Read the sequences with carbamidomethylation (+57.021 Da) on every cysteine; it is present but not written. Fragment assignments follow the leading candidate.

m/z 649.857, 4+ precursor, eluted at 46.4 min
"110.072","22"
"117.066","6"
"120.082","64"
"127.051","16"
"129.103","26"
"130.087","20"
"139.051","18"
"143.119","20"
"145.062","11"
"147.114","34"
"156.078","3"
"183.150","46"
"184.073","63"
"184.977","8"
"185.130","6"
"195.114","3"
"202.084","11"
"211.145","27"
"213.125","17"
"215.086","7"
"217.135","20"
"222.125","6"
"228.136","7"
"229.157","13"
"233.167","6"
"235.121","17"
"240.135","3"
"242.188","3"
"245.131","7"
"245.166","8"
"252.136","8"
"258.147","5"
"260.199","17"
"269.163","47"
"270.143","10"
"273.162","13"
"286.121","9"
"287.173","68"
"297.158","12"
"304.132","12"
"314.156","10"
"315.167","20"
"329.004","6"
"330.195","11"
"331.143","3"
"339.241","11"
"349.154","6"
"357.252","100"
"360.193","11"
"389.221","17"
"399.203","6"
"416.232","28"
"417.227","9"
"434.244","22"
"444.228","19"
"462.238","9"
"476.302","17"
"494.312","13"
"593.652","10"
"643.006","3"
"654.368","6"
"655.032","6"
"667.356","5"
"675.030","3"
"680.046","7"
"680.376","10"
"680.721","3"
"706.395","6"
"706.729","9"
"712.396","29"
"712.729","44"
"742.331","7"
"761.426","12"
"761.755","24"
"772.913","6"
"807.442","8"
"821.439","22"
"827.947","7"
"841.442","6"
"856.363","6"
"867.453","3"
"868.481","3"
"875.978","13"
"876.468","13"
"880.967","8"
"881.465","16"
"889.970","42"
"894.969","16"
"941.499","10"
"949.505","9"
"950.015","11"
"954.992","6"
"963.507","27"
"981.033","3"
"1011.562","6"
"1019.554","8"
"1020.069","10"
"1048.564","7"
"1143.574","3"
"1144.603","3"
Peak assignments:
ion	m/z
H immonium	110.072
a2	117.066
F immonium	120.082
b2-18	127.051
y1-18	129.103
y1-17	130.087
b2	145.062
y1	147.114
b3-18	184.073
b3	202.084
internal SGL-18	240.135
y2-18	242.188
internal SGL	258.147
y2	260.199
a4	287.173
b4-18	297.158
b4	315.167
y3-18	339.241
y3	357.252
a5	434.244
b5-18	444.228
b5	462.238
y4-18	476.302
y4	494.312
y17^3+	680.046
y17^3+ iso1	680.376
y18^3+	712.396
y18^3+ iso1	712.729
y19^3+	761.426
y19^3+ iso1	761.755
What it could be:
1. GSGLFPPLFRPQRPHSAQEHPLK, probability 0.90
Modified residues: none
Molecular formula: C119H182N36O30
Bonds covered: 9 of 22
From protein: Frizzled-10 (FZD10, Q9ULW2)
Order taken from the database: G1-S2, P7-E19

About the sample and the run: The biological material was derived from Homo sapiens. Digestion was done with trypsin. The method of fragmentation was HCD.